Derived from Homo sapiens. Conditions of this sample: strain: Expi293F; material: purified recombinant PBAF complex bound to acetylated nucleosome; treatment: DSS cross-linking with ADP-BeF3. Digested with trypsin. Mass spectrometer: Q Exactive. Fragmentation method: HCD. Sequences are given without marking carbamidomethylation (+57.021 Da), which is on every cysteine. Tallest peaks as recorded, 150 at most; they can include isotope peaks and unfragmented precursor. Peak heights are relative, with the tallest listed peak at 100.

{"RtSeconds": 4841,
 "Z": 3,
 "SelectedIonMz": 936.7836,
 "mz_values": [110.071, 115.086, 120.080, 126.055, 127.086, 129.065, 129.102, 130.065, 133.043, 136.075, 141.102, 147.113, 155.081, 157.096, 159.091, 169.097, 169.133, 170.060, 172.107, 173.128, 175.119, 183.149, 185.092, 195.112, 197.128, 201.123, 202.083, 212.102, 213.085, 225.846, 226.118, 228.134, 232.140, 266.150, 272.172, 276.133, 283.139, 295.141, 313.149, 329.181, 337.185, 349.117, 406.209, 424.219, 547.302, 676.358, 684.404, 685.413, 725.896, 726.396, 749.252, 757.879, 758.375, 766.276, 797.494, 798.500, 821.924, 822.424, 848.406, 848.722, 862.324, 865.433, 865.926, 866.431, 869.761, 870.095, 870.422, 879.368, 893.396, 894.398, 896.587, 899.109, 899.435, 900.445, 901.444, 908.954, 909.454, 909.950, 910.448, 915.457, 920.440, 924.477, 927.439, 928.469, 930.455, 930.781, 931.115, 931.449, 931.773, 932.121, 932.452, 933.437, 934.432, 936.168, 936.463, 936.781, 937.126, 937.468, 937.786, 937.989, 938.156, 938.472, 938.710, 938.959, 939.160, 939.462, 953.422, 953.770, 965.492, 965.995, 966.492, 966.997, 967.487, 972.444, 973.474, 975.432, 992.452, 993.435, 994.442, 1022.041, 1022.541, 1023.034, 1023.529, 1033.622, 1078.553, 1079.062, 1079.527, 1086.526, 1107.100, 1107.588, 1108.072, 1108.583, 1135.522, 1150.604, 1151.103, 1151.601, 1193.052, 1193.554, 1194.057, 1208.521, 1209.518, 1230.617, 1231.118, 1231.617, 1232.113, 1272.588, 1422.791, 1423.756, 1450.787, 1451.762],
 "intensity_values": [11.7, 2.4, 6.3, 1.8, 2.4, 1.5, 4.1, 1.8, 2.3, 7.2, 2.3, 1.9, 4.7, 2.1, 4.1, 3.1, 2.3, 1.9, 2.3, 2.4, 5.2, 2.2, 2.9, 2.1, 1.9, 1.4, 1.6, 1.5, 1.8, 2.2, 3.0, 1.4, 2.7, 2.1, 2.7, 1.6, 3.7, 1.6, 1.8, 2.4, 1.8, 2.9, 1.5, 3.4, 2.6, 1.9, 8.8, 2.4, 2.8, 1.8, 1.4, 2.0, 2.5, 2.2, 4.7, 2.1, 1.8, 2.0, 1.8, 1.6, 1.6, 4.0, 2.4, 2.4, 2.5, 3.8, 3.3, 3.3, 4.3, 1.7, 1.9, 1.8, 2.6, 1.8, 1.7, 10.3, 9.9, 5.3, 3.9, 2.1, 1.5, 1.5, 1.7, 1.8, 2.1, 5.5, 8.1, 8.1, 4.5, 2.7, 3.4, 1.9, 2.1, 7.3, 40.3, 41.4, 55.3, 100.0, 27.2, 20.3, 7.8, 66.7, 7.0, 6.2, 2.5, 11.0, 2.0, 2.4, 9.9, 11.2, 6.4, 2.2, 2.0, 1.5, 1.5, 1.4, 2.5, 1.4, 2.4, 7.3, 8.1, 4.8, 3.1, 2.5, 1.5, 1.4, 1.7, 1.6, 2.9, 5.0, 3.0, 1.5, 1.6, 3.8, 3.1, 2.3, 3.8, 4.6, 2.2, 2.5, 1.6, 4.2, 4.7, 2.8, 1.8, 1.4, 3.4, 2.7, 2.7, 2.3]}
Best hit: NSM(ox)CSGLIISSGYQCTHVLPILEGR
Estimated probability: 0.99
Next best: none
Precursor mass error: -4.1 ppm; Intensity explained: 31%; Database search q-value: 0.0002; Neutral mass: 2807.329 Da; Residues whose order the peaks leave open: N1-S2, G6-L7, G12-T16, H17-V18, P20-E23
Marked peaks:
936.781	precursor(3+)
110.071	imm H
965.995	y17(2+) M+1
908.954	y16(2+)
909.454	y16(2+) M+1
965.492	y17(2+)
684.404	y6
1022.541	y18(2+) M+1
931.449	precursor-18(3+) M+2
931.115	precursor-18(3+) M+1
1022.041	y18(2+)
136.075	imm Y
966.492	y17(2+) M+2
930.781	precursor-18(3+)
909.950	y16(2+) M+2
175.119	y1
1023.034	y18(2+) M+2
1231.118	y22(2+) M+1
797.494	y7
1230.617	y22(2+)
865.433	y15(2+)
910.448	y16(2+) M+3
1150.604	y21(2+)
870.095	y23(3+) M+1
870.422	y23(3+) M+2
879.368	b8
1151.103	y21(2+) M+1
1023.529	y18(2+) M+3
1107.100	y20(2+)
349.117	b3
1231.617	y22(2+) M+2
232.140	y2
992.452	b9
869.761	y23(3+)
1033.622	y9
685.413	y6 M+1
133.043	imm C(cam)
1151.601	y21(2+) M+2
766.276	b7
966.997	y17(2+) M+3
798.500	y7 M+1
915.457	precursor-64(3+)
822.424	y14(2+) M+1
1232.113	y22(2+) M+3
821.924	y14(2+)
202.083	b2
975.432	b9-17
749.252	b7-17